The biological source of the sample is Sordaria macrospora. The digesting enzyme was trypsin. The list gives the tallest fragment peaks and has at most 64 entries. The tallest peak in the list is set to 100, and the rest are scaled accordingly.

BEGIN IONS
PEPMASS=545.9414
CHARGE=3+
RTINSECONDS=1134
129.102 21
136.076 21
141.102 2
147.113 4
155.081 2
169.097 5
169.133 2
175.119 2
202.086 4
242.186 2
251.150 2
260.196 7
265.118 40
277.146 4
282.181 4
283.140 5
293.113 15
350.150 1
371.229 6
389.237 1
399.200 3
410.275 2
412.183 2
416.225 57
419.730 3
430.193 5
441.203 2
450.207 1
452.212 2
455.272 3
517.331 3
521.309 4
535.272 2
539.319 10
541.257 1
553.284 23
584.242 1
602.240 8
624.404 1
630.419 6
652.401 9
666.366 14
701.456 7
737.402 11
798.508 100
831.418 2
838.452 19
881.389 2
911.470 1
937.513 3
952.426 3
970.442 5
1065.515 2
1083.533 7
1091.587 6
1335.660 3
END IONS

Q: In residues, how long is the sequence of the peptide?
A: Residue count: 16.

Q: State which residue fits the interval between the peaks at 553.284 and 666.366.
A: Peak-to-peak difference 113.082; matches leucine or isoleucine (L/I), residue mass 113.084.

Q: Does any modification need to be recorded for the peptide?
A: Yes, modified as follows: deamidation on N1.

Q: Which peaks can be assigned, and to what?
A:
mz,ion
175.119,y1 +R
416.225,y4 +PGS
553.284,y5 +H
277.146,y5(2+)
666.366,y6 +L
737.402,y7 +A
838.452,y8 +T
419.730,y8(2+)
937.513,y9 +V
1091.587,y11 +GP
1335.660,y13 +ED
430.193,b4
602.240,b6 +DG
350.150,b7(2+) +P
450.207,b9(2+) +VT
970.442,b10 +A
1083.533,b11 +L
399.200,y4-17
535.272,y5-18
283.140,b3-18
412.183,b4-18
293.113,b6-17(2+)
881.389,b9-18
441.203,b9-18(2+)
952.426,b10-18
1065.515,b11-18
155.081,GP internal
251.150,LH internal

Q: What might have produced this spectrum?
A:
#1 N(deam)GKEDGPVTALHPGSR	firm, 98%